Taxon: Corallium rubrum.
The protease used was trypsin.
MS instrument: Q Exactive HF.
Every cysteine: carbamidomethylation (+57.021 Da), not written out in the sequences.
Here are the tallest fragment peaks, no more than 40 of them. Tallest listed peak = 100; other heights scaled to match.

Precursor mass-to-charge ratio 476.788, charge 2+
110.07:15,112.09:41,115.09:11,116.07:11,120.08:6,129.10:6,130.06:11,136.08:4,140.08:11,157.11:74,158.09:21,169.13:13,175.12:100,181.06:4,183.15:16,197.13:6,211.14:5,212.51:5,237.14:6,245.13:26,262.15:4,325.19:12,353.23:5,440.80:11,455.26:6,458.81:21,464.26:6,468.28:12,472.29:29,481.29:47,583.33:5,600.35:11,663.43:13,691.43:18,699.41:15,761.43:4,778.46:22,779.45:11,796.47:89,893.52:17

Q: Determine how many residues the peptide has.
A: It has 8 residues.

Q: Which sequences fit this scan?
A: RPVQPISR, 0.99

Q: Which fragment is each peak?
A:
112.09 → imm(R-NH3)
157.11 → y1-H2O
158.09 → y1-NH3
169.13 → internal-PV-CO
175.12 → y1
183.15 → internal-PI-CO
197.13 → internal-PV
211.14 → internal-PI
237.14 → b2-NH3
245.13 → y2-NH3
262.15 → y2
325.19 → internal-PVQ
353.23 → b3
455.26 → y4-NH3
464.26 → b4-NH3
468.28 → p-NH3++
472.29 → y4
481.29 → b4
583.33 → y5-NH3
600.35 → y5
663.43 → a6
691.43 → b6
699.41 → y6
761.43 → b7-NH3
778.46 → b7
779.45 → y7-NH3
796.47 → y7

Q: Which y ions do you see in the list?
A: y1, y2, y4, y5, y6 and y7.

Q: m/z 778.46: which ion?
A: The peak at m/z 778.46 belongs to b7, i.e. the first 7 residues (RPVQPIS), charge 1+.

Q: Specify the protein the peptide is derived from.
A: Scleritin (I1VRM5), residues 133 to 140.

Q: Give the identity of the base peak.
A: The ion at m/z 175.12 is y1, corresponding to the last residue (R), charge 1+.